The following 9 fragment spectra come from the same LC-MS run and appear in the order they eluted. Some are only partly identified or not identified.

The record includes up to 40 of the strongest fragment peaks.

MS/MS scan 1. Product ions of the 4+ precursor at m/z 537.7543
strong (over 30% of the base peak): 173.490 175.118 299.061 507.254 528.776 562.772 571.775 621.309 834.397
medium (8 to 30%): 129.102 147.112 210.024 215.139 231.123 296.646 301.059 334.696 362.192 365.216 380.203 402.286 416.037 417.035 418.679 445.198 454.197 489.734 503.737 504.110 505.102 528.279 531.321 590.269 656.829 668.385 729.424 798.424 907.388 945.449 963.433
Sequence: NKHPDEDAVESEEHEVKR
Assignment confidence: 0.99
Not ruled out: none in contention
Interpreted peaks:
175.118: y1
402.286: y3
531.321: y4
668.385: y5
334.696: y5 2+
507.254: y8 2+
571.775: y9 2+
621.309: y10 2+
656.829: y11 2+
590.269: y15 3+
380.203: b3
296.646: b5 2+
418.679: b7 2+
907.388: b8
454.197: b8 2+
503.737: b9 2+
562.772: y9-H2O 2+
362.192: b3-H2O
445.198: b8-H2O 2+

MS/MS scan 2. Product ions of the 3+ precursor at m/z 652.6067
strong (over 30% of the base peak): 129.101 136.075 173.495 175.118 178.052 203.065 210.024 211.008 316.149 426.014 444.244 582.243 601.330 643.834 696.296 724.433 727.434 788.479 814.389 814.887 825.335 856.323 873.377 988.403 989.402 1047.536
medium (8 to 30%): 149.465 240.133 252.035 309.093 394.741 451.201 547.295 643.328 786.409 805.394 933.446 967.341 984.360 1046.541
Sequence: KWAEDNEVQNC(+57.02)MSC(+57.02)GK
Assignment confidence: 0.90
Not ruled out: none in contention
Interpreted peaks:
451.201: y4
582.243: y5
856.323: y7
984.360: y8
873.377: b7
967.341: y8-NH3

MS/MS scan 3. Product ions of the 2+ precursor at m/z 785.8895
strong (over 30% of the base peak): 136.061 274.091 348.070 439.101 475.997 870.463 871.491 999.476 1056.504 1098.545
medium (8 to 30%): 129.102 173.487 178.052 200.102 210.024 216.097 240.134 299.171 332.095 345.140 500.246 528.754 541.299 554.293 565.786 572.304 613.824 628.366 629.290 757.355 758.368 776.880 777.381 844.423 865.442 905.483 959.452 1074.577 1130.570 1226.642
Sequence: QAPPEGSQDKTSPTK
Assignment confidence: 0.50
Not ruled out: LKGGGGGGGGGGDAGPAAEK at M+1 (0.05)
Interpreted peaks, assuming the first:
200.102: b2
129.102: y1-H2O
629.290: y12-NH3 2+
776.880: precursor-H2O 2+
777.381: precursor-NH3 2+

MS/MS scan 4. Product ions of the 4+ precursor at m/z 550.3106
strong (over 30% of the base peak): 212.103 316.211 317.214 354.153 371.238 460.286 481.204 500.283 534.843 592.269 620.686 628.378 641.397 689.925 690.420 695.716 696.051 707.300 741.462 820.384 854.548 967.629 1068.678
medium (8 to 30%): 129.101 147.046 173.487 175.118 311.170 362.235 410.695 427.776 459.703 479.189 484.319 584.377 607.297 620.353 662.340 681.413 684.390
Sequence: IPEHDLDPNVTIILKEPVR
Assignment confidence: 0.98
Not ruled out: none in contention
Interpreted peaks:
175.118: y1
371.238: y3
500.283: y4
628.378: y5
741.462: y6
854.548: y7
427.776: y7 2+
967.629: y8
484.319: y8 2+
1068.678: y9
534.843: y9 2+
584.377: y10 2+
641.397: y11 2+
689.925: y12 2+
460.286: y12 3+
620.353: y16 3+
695.716: y18 3+
592.269: b5
820.384: b7
410.695: b7 2+
681.413: y12-NH3 2+
607.297: b11-H2O 2+
212.103: PN internal
311.170: PNV internal
479.189: PEHD internal
481.204: HDLD internal
707.300: PEHDLD internal
620.686: y16 3+ 13C
690.420: y12 2+ 13C
696.051: y18 3+ 13C

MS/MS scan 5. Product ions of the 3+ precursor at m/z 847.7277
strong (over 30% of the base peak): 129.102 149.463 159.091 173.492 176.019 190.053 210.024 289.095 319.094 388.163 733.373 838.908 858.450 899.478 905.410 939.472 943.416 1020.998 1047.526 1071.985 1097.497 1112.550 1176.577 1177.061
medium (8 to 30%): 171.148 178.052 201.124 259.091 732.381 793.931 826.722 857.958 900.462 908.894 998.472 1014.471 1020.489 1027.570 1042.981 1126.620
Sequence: (+42.01)-M(+15.99)EESEYESVLC(+57.02)VKPEVHVYR
Assignment confidence: 0.90
Not ruled out: none in contention
Interpreted peaks:
899.478: y7
1027.570: y8
1126.620: y9
857.958: y14 2+
939.472: y15 2+
1047.526: y17 2+
1176.577: y19 2+
190.053: b1
319.094: b2

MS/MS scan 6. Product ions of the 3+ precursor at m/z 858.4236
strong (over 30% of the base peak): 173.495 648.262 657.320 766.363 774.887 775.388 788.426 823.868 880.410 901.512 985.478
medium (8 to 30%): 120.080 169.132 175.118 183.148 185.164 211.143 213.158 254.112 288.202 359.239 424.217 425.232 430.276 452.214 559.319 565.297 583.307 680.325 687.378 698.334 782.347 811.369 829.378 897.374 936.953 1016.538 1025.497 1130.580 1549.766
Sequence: ESGPVLDMPVPSSFNDITQEAALR
Assignment confidence: 0.99
Not ruled out: none in contention
Interpreted peaks:
175.118: y1
288.202: y2
359.239: y3
430.276: y4
559.319: y5
687.378: y6
788.426: y7
901.512: y8
1016.538: y9
1130.580: y10
774.887: y14 2+
583.307: b6
698.334: b7
829.378: b8
1025.497: b10
452.214: b5-H2O
565.297: b6-H2O
680.325: b7-H2O
811.369: b8-H2O
185.164: VL-CO internal
213.158: VL internal
648.262: PSSFND internal
120.080: Imm-F
775.388: y14 2+ 13C

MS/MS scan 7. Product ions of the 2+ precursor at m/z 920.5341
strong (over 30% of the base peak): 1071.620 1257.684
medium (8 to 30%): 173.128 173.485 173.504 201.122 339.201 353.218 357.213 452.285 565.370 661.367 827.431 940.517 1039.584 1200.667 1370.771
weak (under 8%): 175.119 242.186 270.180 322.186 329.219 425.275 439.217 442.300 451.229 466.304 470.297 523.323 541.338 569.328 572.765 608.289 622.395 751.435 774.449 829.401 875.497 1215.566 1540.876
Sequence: TVVGILGEPVTLPLEFR
Assignment confidence: 0.99
Not ruled out: none in contention
Interpreted peaks:
175.119: y1
322.186: y2
451.229: y3
661.367: y5
774.449: y6
875.497: y7
1071.620: y9
1200.667: y10
1257.684: y11
1370.771: y12
1540.876: y14
201.122: b2
357.213: b4
470.297: b5
339.201: b4-H2O
452.285: b5-H2O
565.370: b6-H2O
622.395: b7-H2O
751.435: b8-H2O
173.128: a2
329.219: a4
442.300: a5
270.180: VGI internal
425.275: TLPL internal

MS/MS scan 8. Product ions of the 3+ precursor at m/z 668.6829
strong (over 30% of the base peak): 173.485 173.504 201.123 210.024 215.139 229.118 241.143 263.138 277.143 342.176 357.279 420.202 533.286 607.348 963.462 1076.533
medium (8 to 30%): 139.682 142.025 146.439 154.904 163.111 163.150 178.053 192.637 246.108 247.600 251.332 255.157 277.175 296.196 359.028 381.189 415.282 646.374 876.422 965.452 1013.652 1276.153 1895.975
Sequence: DLLEVTSGLISDDIINMR
Assignment confidence: 0.90
Not ruled out: none in contention
Interpreted peaks:
420.202: y3
533.286: y4
646.374: y5
876.422: y7
963.462: y8
1076.533: y9
229.118: b2
201.123: a2
246.108: TSG internal

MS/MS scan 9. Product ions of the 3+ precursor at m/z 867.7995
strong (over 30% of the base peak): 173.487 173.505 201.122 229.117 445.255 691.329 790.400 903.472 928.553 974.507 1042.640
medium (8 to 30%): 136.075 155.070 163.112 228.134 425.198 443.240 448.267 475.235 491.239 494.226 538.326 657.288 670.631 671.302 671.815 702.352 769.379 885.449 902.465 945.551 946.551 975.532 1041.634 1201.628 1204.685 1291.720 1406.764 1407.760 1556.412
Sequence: LETNTLNVMLGTLNLALVAEQESK
Assignment confidence: 0.90
Not ruled out: none in contention
Interpreted peaks:
491.239: y4
691.329: y6
790.400: y7
903.472: y8
974.507: y9
1201.628: y11
885.449: b8
443.240: y8-H2O 2+
769.379: b7-NH3
Likely interfering peptide: EVVDSYLPVILDMIK/2 at m/z 867.47, with b2 229.117, y8 928.553, y9 1041.634, y10 1204.685, y11 1291.720

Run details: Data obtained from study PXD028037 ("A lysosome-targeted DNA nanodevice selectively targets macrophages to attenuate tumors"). The sample was prepared from Mus musculus. The study asks why tumor-associated macrophages cross-present antigens poorly, linking this to hyperactive lysosomal cysteine protease activity, and tests a lysosome-targeted DNA nanodevice (E64-DNA) that inhibits these proteases in mouse tumor models. Proteomics compared whole-cell lysates of M1 and M2 bone marrow-derived macrophages and sorted M1-like and M2-like tumor-associated macrophages. The peptides result from digestion with trypsin. Recorded with HCD fragmentation (instrument: Orbitrap Fusion Lumos).